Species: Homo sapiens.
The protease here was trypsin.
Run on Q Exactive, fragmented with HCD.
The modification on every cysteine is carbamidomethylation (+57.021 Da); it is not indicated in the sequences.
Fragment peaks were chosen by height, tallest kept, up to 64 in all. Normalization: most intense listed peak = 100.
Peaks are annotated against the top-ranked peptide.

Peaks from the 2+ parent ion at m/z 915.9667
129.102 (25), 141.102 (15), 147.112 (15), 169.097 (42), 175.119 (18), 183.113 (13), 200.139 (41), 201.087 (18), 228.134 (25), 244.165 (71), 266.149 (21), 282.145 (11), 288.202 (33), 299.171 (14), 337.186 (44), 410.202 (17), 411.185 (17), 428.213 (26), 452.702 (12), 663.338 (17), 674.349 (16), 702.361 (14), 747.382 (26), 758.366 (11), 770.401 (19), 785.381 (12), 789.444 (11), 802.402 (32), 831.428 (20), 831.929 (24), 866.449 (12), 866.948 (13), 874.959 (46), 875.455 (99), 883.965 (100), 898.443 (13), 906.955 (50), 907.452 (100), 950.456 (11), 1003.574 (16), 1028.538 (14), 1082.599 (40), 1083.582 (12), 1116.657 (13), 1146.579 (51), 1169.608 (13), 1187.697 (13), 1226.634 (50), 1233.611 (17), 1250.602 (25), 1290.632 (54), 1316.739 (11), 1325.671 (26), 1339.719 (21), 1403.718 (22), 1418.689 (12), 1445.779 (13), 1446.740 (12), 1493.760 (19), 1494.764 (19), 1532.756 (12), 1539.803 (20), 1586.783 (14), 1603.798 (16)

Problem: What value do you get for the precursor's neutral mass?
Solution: Mass (neutral) 1829.919 Da, computed as (m/z − 1.00728) × 2.

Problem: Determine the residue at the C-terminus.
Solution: R (arginine).

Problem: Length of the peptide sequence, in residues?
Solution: The peptide has 16 residues.

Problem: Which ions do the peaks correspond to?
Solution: 175.119: y1 | 200.139: a2 | 228.134: b2 | 282.145: b3-17 | 288.202: y2 | 299.171: b3 | 410.202: b4-18 | 411.185: b4-17 | 428.213: b4 | 702.361: y12(2+) | 758.366: y13-17(2+) | 770.401: y14-64(2+) | 802.402: y14(2+) | 883.965: precursor-64(2+) | 906.955: precursor-18(2+) | 907.452: precursor-17(2+) | 950.456: y7 | 1146.579: y9 | 1169.608: y10-64 | 1226.634: y11-64 | 1233.611: y10 | 1290.632: y11 | 1339.719: y12-64 | 1403.718: y12 | 1532.756: y13 | 1539.803: y14-64 | 1586.783: y14-17 | 1603.798: y14

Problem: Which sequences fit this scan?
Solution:
1) QVAELGSPVKM(+15.99)EEEIR, probability 0.99

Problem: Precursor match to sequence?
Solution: Error -0.3 ppm vs. calculated m/z 915.9669.